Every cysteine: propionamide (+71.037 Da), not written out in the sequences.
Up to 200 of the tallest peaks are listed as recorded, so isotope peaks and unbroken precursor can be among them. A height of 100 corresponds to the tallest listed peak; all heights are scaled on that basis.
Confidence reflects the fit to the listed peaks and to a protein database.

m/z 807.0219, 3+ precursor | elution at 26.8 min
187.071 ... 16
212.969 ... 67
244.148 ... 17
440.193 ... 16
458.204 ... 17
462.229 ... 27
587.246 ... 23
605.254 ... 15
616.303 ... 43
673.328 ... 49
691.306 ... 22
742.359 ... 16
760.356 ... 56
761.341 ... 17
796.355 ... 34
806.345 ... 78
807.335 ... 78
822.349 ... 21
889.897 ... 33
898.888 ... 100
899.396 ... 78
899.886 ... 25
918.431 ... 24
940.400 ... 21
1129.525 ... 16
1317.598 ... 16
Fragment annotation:
- 462.229: y6
- 605.254: b6-H2O
- 616.303: y8
- 673.328: y9
- 742.359: y10-H2O
- 760.356: y10
- 889.897: y26-H2O(2+)
- 898.888: y26(2+)
- 899.396: y26(2+) iso1
- 918.431: y12
- 1129.525: y15
Top hit: TSSFAEPGGGGGGGGGGPGGSASGPGGSGGGK
Confidence in the match: 60%
Not ruled out: none of these - 40%
Precursor neutral mass: 2418.044 Da

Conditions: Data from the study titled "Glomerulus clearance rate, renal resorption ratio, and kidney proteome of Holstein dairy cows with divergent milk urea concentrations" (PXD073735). This sample is of Bos taurus origin. Experimental condition: strain: German Holstein; material: kidney cortex and medulla; medium: total mixed ration, 15% crude protein. The peptides result from digestion with trypsin. Instrument of acquisition: Q Exactive HF.